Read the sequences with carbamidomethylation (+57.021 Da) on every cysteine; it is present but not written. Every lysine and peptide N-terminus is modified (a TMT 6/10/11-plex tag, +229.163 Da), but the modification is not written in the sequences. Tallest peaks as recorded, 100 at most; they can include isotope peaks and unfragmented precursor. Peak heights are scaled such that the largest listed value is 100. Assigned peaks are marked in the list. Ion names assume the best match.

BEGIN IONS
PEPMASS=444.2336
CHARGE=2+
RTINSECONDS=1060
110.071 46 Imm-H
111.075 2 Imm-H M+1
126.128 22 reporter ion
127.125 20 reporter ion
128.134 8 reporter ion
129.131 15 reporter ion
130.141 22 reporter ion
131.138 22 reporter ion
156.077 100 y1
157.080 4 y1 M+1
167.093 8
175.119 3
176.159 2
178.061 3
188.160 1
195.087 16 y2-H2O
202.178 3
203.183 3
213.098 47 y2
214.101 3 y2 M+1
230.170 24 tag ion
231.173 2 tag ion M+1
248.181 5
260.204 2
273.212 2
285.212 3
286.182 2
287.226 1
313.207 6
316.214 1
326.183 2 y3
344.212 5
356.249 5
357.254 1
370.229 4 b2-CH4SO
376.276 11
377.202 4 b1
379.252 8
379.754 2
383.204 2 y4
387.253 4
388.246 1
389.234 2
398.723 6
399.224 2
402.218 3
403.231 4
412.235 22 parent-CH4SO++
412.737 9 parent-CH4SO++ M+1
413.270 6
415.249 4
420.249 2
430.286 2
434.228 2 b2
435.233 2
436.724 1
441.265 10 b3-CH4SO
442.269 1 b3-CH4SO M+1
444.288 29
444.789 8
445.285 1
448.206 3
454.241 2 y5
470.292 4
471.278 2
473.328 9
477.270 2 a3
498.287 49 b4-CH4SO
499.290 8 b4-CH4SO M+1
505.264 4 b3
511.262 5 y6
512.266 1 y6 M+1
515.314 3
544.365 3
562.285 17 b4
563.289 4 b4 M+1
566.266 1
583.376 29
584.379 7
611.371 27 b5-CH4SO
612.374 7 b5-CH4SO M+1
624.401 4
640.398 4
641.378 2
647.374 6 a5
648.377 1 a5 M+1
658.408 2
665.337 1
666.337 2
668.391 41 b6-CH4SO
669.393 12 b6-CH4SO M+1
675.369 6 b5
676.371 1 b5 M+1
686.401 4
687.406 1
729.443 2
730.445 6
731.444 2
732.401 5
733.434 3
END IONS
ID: M[+15.9949]GAGLGH
Conf.: 99%
Modified residues: oxidation on M1
Molecular formula: C34[13C]4H63N10[15N]O11S
Monoisotopic mass: 886.4534 Da
Share of listed intensity explained: 70%
Cleavages seen: 6 of 6
Neutral mass: 886.453 Da
Residues the ladder does not order: none

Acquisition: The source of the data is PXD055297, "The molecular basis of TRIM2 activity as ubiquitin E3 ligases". The study covers Homo sapiens and Mus musculus. Sample conditions: method: TMT isobaric labelling, high pH reversed-phase fractionation, nanoLC-MS/MS DDA; fraction: fraction 10. The digesting enzyme was trypsin. Peptide fragmentation: HCD.